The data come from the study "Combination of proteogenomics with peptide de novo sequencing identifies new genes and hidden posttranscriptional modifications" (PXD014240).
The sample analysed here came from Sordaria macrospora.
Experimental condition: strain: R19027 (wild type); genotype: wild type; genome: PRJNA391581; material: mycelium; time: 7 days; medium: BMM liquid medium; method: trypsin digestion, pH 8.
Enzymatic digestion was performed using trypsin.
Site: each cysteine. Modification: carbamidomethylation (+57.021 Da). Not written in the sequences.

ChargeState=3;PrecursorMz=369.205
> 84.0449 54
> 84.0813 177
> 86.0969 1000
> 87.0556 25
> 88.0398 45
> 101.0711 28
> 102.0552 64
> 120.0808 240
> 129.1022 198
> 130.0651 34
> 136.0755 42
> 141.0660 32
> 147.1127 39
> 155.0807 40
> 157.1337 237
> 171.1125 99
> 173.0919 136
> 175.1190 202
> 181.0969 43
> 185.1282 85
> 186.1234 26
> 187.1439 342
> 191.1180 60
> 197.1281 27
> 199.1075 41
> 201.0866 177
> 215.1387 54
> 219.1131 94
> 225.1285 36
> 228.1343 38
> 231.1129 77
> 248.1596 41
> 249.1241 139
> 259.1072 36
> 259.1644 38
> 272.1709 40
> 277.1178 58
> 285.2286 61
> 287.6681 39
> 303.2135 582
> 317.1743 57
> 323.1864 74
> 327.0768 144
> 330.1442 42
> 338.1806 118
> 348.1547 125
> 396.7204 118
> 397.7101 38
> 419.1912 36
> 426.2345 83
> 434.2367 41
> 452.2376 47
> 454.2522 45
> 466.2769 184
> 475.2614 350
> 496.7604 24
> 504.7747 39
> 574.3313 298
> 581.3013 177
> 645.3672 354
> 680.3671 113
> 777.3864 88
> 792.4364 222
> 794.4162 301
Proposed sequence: PTINVDKYR
Assignment confidence: 99%
Mods: none
Formula: C49H80N14O15
Calculated monoisotopic mass: 1104.5928 Da
Explained intensity: 36%
Protein match: phenylalanine--tRNA ligase (SMACR_05125, A0A8S8ZUV8)
Position in protein: 2-10
Organism: Sordaria macrospora
Observed mass: 1104.593 Da
Ion assignments:
> 84.0449 54 (?)
> 84.0813 177 (K-NH3 immonium)
> 86.0969 1000 (L/I immonium)
> 87.0556 25 (N immonium)
> 88.0398 45 (D immonium)
> 101.0711 28 (?)
> 102.0552 64 (?)
> 120.0808 240 (?)
> 129.1022 198 (?)
> 130.0651 34 (?)
> 136.0755 42 (Y immonium)
> 141.0660 32 (?)
> 147.1127 39 (?)
> 155.0807 40 (?)
> 157.1337 237 (?)
> 171.1125 99 (a2)
> 173.0919 136 (?)
> 175.1190 202 (y1)
> 181.0969 43 (b2-H2O)
> 185.1282 85 (?)
> 186.1234 26 (?)
> 187.1439 342 (?)
> 191.1180 60 (?)
> 197.1281 27 (?)
> 199.1075 41 (b2)
> 201.0866 177 (?)
> 215.1387 54 (?)
> 219.1131 94 (?)
> 225.1285 36 (y3-NH3^2)
> 228.1343 38 (?)
> 231.1129 77 (?)
> 248.1596 41 (?)
> 249.1241 139 (?)
> 259.1072 36 (?)
> 259.1644 38 (?)
> 272.1709 40 (?)
> 277.1178 58 (?)
> 285.2286 61 (?)
> 287.6681 39 (?)
> 303.2135 582 (?)
> 317.1743 57 (?)
> 323.1864 74 (?)
> 327.0768 144 (?)
> 330.1442 42 (?)
> 338.1806 118 (y2)
> 348.1547 125 (?)
> 396.7204 118 (?)
> 397.7101 38 (y6^2)
> 419.1912 36 (?)
> 426.2345 83 (b4)
> 434.2367 41 (?)
> 452.2376 47 (?)
> 454.2522 45 (y7^2)
> 466.2769 184 (y3)
> 475.2614 350 (?)
> 496.7604 24 (?)
> 504.7747 39 (y8^2)
> 574.3313 298 (?)
> 581.3013 177 (y4)
> 645.3672 354 (?)
> 680.3671 113 (y5)
> 777.3864 88 (y6-NH3)
> 792.4364 222 (?)
> 794.4162 301 (y6)